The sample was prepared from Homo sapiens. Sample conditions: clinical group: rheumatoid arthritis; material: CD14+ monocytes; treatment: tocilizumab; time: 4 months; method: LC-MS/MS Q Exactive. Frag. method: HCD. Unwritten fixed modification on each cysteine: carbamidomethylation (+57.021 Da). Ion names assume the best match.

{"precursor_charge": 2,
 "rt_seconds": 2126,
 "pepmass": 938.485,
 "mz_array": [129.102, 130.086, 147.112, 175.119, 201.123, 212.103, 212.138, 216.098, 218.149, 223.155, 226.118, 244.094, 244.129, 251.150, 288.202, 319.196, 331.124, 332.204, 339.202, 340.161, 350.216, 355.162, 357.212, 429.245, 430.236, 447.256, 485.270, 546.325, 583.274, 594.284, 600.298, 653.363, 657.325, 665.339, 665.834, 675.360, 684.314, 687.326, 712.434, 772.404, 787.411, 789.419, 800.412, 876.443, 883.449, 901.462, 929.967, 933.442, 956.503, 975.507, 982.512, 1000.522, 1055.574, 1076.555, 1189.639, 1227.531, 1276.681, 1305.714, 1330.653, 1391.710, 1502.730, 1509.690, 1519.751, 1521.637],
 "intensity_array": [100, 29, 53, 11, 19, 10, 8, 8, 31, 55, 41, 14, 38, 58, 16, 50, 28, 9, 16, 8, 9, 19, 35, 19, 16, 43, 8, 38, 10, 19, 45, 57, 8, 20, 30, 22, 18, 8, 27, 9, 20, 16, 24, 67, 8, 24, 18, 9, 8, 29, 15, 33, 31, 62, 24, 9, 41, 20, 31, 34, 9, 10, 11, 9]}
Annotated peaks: 129.102 is y1-H2O+, 876.443 is y8+, 1076.555 is y10+, 147.112 is y1+, 319.196 is y3+, 600.298 is b5+, 447.256 is y4+, 226.118 is b2-H2O+, 1276.681 is y12+, 244.129 is b2+, 546.325 is y5+, 357.212 is b3+, 1391.710 is y13+, 1000.522 is b9+, 1330.653 is b12+, 218.149 is y2+, 665.834 is b12++, 975.507 is y9+, 130.086 is y1-NH3+, 331.124 is internal-QDS, 901.462 is b8+, 800.412 is b7+, 1189.639 is y11+, 675.360 is y6+, 201.123 is y2-NH3+, 429.245 is y4-H2O+, 929.967 is p-NH3++, 339.202 is b3-H2O+, 430.236 is y4-NH3+, 789.419 is y7+, 982.512 is b9-H2O+, 244.094 is internal-QD, 1519.751 is y14+, 583.274 is b5-NH3+, 1502.730 is y14-NH3+, 485.270 is b4+, 883.449 is b8-H2O+, 216.098 is internal-QD-CO, 657.325 is b12-NH3++, 687.326 is b6+
Ranked matches: {"KDIQDSLTVSNEVQTAK": "99%"}
Modified residues: none | Cleavages seen: 15 of 16 | Source protein: F-actin-capping protein subunit alpha-2 (CAPZA2, P47755) | Position in protein: 210-226 | Taxon: Homo sapiens | Measured neutral mass: 1874.955 Da | Stretches of unproven order: K1-D2